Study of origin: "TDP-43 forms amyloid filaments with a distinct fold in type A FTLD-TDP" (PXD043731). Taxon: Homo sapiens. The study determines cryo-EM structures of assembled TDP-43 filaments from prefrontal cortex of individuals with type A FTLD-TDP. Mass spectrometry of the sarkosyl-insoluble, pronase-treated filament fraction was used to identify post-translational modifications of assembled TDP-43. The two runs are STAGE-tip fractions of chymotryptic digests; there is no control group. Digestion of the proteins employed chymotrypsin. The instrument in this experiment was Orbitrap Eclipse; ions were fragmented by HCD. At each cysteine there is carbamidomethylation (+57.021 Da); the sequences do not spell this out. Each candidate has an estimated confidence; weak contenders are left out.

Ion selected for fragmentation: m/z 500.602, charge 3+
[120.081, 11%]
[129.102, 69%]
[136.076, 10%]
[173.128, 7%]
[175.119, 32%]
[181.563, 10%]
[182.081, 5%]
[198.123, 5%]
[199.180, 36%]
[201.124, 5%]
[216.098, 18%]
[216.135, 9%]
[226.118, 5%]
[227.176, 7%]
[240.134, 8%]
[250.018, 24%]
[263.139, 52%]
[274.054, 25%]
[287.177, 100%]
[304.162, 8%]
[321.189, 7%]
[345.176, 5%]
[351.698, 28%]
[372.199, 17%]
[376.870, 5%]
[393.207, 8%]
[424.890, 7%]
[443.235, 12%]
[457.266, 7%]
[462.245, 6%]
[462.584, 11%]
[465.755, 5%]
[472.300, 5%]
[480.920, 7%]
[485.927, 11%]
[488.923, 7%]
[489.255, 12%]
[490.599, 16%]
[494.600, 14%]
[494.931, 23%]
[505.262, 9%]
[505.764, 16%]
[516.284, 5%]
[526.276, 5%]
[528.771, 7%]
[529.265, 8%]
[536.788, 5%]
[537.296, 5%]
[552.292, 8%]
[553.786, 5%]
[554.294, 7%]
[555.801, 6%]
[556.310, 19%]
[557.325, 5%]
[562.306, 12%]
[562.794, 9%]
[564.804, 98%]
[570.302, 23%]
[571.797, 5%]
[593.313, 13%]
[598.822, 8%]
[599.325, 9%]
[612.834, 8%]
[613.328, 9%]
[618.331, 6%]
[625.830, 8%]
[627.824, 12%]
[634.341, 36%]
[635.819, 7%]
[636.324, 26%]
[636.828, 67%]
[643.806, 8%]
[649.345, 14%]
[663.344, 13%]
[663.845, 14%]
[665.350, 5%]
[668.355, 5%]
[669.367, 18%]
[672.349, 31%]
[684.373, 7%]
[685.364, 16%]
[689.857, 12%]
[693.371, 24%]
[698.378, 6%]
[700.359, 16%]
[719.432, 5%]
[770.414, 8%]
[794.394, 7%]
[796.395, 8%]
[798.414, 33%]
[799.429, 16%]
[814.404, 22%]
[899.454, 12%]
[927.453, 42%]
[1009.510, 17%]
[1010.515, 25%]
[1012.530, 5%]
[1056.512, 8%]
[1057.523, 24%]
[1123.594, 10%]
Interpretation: SQRPTVEELRER, firm, 99%
PTMs: none
Explained intensity: 41%
Taxon: Homo sapiens
Cleavage: one end was not made by the enzyme
What each peak is: 175.12 y1, 304.16 y2, 287.18 y4 2+, 351.70 y5 2+, 465.76 y7 2+, 564.80 y9 2+, 376.87 y9 3+, 216.10 b2, 372.20 b3, 570.30 b5, 669.37 b6, 798.41 b7, 927.45 b8, 598.82 b10 2+, 663.34 b11 2+, 443.24 y3-NH3, 684.37 y5-H2O, 685.36 y5-NH3, 814.40 y6-NH3, 555.80 y9-H2O 2+, 634.34 y10-NH3 2+, 552.29 b5-H2O, 770.41 a7, 899.45 a8, 494.60 prec-H2O 3+, 494.93 prec-NH3 3+, 599.33 b10 2+ isotope, 663.85 b11 2+ isotope